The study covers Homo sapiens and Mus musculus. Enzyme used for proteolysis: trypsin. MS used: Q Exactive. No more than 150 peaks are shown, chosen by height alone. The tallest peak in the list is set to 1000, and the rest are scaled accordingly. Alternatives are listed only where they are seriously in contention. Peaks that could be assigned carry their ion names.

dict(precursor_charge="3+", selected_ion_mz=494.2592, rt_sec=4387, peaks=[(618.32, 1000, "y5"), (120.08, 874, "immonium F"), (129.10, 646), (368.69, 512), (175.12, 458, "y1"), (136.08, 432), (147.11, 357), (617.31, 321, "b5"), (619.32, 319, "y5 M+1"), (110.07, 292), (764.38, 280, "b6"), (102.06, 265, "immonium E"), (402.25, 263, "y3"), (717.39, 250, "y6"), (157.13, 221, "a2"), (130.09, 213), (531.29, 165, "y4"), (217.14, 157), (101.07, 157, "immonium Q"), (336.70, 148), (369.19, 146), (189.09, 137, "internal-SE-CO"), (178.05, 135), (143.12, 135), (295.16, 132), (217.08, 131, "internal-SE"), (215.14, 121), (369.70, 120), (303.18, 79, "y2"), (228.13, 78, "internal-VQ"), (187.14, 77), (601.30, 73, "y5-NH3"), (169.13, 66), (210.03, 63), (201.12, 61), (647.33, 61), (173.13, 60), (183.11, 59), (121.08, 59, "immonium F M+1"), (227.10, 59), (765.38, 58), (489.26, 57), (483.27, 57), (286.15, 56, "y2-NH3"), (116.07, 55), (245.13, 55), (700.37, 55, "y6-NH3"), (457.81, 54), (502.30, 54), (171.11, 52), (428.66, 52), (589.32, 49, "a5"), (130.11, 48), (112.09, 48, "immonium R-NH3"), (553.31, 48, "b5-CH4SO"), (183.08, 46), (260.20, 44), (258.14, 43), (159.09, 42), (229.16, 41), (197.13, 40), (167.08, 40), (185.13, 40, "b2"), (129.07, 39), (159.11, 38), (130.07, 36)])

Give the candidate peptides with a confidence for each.
ALRM(ox)EFVSEVQR - high

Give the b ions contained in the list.
b2, b5 and b6.

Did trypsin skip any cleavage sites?
No cut occurred after R3, so the count is 1.

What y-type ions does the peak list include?
y1, y2, y3, y4, y5 and y6.